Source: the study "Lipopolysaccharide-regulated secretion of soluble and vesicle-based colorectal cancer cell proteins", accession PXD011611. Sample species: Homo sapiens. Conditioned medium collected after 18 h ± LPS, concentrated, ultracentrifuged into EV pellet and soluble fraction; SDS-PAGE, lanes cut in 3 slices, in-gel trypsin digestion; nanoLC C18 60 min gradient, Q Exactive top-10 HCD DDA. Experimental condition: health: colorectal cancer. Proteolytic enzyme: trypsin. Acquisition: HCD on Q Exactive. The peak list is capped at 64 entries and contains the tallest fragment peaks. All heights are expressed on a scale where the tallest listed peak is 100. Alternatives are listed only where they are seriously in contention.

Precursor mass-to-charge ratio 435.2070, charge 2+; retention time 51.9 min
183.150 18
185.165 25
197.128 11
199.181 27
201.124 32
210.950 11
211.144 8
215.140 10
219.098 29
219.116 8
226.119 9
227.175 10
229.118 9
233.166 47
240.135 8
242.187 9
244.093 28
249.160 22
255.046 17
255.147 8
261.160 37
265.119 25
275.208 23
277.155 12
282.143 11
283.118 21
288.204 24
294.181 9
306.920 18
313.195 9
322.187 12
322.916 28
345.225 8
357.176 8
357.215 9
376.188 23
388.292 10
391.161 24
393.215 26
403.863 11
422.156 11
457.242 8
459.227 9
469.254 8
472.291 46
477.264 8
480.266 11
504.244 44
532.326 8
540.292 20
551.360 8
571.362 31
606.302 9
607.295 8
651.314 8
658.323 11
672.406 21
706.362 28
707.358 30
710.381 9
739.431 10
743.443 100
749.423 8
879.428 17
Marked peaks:
| m/z | ion |
|---|---|
| 219.098 | y2 +AE |
| 261.160 | b2 +FL |
| 376.188 | b3 +D |
| 504.244 | b4 +Q |
| 651.314 | b5 +F |
| 233.166 | a2 |
Sequence: FLDQFAE, probability 95%
Mods: none; Molecular formula: C41H56N8O13; Error: +3.2 ppm; Matched intensity: 16%; Bond coverage: 4 of 6; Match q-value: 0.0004; Protein match: Esterase OVCA2 (OVCA2, Q8WZ82); Location: 221-227; Observed mass: 868.399 Da